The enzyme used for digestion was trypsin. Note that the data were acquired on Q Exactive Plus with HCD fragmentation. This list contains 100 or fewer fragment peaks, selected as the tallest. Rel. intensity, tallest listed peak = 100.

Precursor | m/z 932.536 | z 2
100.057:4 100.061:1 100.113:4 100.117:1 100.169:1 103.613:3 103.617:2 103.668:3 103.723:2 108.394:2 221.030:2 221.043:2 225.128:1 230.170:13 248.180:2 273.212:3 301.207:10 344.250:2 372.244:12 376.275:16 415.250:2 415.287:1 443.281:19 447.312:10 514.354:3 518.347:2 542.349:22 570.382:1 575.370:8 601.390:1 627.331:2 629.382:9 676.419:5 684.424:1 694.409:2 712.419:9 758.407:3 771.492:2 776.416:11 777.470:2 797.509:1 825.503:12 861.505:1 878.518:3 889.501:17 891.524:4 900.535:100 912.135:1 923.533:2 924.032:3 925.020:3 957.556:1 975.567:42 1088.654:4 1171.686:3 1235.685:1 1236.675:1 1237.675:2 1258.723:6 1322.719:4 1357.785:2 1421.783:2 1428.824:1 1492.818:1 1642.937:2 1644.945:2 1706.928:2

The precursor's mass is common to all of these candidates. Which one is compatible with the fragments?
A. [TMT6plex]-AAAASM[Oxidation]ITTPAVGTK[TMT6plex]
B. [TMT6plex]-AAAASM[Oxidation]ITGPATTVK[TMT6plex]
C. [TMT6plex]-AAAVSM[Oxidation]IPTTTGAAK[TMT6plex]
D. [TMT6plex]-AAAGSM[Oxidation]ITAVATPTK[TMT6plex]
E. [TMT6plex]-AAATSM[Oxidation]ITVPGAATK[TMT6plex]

Selected: C, [TMT6plex]-AAAVSM[Oxidation]IPTTTGAAK[TMT6plex]. In terms of matched b and y ions, the counts are 6 for A, 6 for B, 20 for C, 6 for D and 7 for E.

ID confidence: 99%
Identified fragments: 376.275 y1, 447.312 y2, 518.347 y3, 575.370 y4, 676.419 y5, 777.470 y6, 878.518 y7, 975.567 y8, 1088.654 y9, 1235.685 y10, 1322.719 y11, 1421.783 y12, 1492.818 y13, 301.207 b1, 372.244 b2, 443.281 b3, 542.349 b4, 629.382 b5, 776.416 b6, 889.501 b7, 957.556 y8-H2O, 1171.686 y10-CH4SO, 1258.723 y11-CH4SO, 1357.785 y12-CH4SO, 1428.824 y13-CH4SO, 712.419 b6-CH4SO, 758.407 b6-H2O, 825.503 b7-CH4SO, 273.212 a1, 344.250 a2, 415.287 a3, 514.354 a4, 601.390 a5, 861.505 a7, 900.535 precursor-CH4SO^2, 923.533 precursor-H2O^2, 230.170 cleaved tag, 924.032 precursor-H2O^2+i